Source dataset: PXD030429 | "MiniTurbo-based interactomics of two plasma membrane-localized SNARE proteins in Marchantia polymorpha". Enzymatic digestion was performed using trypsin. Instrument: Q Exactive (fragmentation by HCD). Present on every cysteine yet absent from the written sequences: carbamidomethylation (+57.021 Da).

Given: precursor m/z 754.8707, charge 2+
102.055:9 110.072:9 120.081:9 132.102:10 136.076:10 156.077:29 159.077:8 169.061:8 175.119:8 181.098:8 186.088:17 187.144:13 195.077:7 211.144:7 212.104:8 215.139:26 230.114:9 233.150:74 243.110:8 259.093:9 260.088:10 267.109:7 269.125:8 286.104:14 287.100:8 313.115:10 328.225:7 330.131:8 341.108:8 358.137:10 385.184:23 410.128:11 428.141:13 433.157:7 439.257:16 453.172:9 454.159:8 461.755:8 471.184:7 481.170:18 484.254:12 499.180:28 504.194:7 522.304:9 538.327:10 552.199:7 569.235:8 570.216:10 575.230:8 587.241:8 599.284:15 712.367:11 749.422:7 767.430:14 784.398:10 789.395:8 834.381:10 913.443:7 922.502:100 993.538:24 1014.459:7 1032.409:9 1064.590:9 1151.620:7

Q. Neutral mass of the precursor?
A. M = (m/z − 1.00728) × 2 = 1507.727 Da.

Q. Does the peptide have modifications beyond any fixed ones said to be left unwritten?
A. No modifications to list.

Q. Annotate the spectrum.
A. 156.077 = y1 +H | 385.184 = y3 +TQ | 484.254 = y4 +V | 599.284 = y5 +D | 712.367 = y6 +L | 922.502 = y8 +PL | 461.755 = y8++ | 993.538 = y9 +A | 1151.620 = y11 +SA | 186.088 = b2 +AN | 243.110 = b3 +G | 358.137 = b4 +D | 587.241 = b7 +SAA | 267.109 = y2-NH3 | 169.061 = b2-NH3 | 341.108 = b4-NH3 | 428.141 = b5-NH3 | 499.180 = b6-NH3 | 569.235 = b7-H2O | 570.216 = b7-NH3 | 159.077 = int(SA) | 211.144 = int(PL) | 212.104 = int(TQ-H2O) | 230.114 = int(TQ) | 260.088 = int(GDS) | 287.100 = int(NGD) | 439.257 = int(PLLD) | 538.327 = int(PLLDV) | 110.072 = immonium H

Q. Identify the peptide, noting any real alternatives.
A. ANGDSAAPLLDVTQH
How sure: 98%
Lower-ranked matches: nothing close

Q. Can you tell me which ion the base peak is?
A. It is y8 at m/z 922.502: the last 8 residues (PLLDVTQH), charge 1+.

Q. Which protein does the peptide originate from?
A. phosphoserine transaminase (AXG93_4368s2020, A0A176VZU4), residues 90 to 104; it is shared, with other genes numbering 1.